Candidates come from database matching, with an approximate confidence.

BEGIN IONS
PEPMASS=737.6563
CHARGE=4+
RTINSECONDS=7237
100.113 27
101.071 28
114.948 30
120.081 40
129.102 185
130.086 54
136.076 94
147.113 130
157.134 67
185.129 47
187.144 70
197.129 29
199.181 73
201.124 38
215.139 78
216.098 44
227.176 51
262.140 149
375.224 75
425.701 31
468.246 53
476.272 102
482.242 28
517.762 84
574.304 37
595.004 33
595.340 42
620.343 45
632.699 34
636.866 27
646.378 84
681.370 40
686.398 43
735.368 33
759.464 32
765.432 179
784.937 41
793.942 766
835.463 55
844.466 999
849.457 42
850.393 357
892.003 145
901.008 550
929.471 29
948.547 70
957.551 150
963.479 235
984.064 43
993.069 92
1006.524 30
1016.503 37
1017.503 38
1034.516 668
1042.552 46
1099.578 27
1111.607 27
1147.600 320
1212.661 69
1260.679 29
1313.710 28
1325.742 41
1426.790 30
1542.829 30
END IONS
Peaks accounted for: y1 147.113 | y2 262.140 | y3 375.224 | y14++ 765.432 | y15++ 793.942 | y16++ 844.466 | y17++ 901.008 | y18++ 957.551 | y19++ 993.069 | b5 620.343 | b6 735.368 | b7 850.393 | b7++ 425.701 | b8 963.479 | b8++ 482.242 | b9 1034.516 | b9++ 517.762 | b10 1147.600 | b10++ 574.304 | b11 1260.679 | b12++ 681.370 | y1-H2O 129.102 | y1-NH3 130.086 | y15-H2O++ 784.937 | y16-H2O++ 835.463 | y17-H2O++ 892.003 | y18-H2O++ 948.547 | y19-H2O++ 984.064 | y23-NH3++ 1212.661 | b9-H2O 1016.503 | a9 1006.524 | int(IA-CO) 157.134 | int(IA) 185.129 | int(LT-CO) 187.144 | int(LT-H2O) 197.129 | int(IL-CO) 199.181 | int(TV) 201.124 | int(LT) 215.139 | int(SQ) 216.098 | int(IL) 227.176 | imm(Q) 101.071 | imm(Y) 136.076 | b9-H2O iso1 1017.503
Likeliest peptide: KSQYLDDIAILTGATVIREEVGLSLDK
How sure: highly likely
Mods: none
Chemical formula: C130H219N33O44
Calculated mass: 2946.5914 Da
Bonds covered: 12 of 26
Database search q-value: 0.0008
Measured neutral mass: 2946.596 Da

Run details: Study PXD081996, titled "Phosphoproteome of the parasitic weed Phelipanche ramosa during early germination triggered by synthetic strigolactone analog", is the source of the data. The study examines protein phosphorylation changes in conditioned seeds of the root parasitic weed branched broomrape during early germination induced by the synthetic strigolactone analog rac-GR24. Conditioned seeds were treated with GR24 or water for 30 min and 6 h, and peptides before and after phosphopeptide enrichment were profiled. Only one run is deposited here. Sample details: organism: Phelipanche ramosa; material: seeds. For digestion, trypsin was used. The peptide ions were fragmented by HCD; the mass spectrometer was Orbitrap Exploris 240.